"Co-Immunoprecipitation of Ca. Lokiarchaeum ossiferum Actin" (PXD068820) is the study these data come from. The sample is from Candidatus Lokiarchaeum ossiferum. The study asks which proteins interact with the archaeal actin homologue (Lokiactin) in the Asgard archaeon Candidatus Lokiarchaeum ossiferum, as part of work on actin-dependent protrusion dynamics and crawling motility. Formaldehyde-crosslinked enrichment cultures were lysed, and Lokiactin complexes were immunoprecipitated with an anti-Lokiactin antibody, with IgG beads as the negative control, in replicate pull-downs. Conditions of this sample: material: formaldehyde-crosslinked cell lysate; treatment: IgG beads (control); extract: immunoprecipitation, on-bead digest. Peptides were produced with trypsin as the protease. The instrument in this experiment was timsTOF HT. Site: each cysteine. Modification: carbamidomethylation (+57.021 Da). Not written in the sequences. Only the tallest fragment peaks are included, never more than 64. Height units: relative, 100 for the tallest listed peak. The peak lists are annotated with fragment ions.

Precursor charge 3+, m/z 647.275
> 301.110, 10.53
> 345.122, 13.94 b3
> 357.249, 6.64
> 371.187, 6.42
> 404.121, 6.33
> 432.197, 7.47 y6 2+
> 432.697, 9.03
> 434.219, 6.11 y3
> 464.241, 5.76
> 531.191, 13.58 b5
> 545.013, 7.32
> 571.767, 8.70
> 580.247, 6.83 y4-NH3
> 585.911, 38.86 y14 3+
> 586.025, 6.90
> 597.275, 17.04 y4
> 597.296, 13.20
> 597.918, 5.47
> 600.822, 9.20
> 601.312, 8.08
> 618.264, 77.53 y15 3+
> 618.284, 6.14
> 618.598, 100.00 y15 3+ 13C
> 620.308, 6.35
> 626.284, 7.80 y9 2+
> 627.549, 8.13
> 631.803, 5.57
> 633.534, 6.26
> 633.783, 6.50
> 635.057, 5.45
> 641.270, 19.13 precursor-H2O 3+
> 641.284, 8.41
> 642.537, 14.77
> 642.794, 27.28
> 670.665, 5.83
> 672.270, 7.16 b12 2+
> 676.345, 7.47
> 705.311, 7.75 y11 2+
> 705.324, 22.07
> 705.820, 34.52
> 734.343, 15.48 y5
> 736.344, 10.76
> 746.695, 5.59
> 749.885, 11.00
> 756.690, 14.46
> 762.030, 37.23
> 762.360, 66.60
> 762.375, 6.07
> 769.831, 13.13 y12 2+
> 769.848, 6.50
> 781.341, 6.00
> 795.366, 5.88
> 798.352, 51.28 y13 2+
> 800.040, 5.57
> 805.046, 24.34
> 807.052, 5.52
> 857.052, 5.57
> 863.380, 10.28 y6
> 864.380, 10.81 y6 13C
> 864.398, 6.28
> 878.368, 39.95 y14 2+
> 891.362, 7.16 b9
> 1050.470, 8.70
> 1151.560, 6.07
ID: SPCGEGTTTWEHYQMR
Confidence: firm
Modifications: only the fixed ones; Chemical formula: C81H118N24O28S2; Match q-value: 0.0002; Protein: Small ribosomal subunit protein uS10 (rps10, A0ABY6HK25); Taxon: Candidatus Lokiarchaeum; Precursor neutral mass: 1938.803 Da